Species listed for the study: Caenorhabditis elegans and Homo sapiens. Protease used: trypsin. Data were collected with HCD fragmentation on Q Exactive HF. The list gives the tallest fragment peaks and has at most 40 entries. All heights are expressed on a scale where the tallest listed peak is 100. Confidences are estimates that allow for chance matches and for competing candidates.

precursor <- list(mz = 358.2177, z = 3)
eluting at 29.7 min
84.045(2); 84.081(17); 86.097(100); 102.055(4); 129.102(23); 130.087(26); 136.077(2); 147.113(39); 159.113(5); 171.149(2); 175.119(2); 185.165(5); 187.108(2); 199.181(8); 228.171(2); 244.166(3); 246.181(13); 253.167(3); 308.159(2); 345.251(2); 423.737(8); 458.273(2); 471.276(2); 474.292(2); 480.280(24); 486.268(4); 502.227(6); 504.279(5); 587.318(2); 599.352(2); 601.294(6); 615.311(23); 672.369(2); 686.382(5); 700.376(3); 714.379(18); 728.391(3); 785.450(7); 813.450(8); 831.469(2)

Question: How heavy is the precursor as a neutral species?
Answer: By the relation M = (m/z − 1.00728) × 3, M is 1071.631 Da.

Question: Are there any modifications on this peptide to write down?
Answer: No modifications to list.

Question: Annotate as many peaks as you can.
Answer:
- 147.113: y1 +K
- 246.181: y2 +V
- 345.251: y3 +V
- 474.292: y4 +E
- 423.737: y7 2+ +RSE
- 480.280: y8 2+ +I
- 599.352: b5
- 728.391: b6 +E
- 129.102: y1-H2O
- 130.087: y1-NH3
- 228.171: y2-H2O
- 471.276: y8-H2O 2+
- 199.181: a2
- 486.268: int. IRSE
- 502.227: int. RSEE
- 84.045: immonium E-H2O
- 84.081: immonium K-NH3
- 86.097: immonium L/I
- 102.055: immonium E

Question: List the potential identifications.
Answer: IIRSEEVVK (99%)

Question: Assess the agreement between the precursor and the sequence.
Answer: With a calculated m/z of 358.2169, the error comes to +2.3 ppm.

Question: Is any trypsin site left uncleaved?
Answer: 1 (after R3).

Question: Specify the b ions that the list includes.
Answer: b5 and b6.

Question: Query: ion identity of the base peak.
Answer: m/z 86.097 represents immonium L/I, namely the immonium ion of leucine or isoleucine.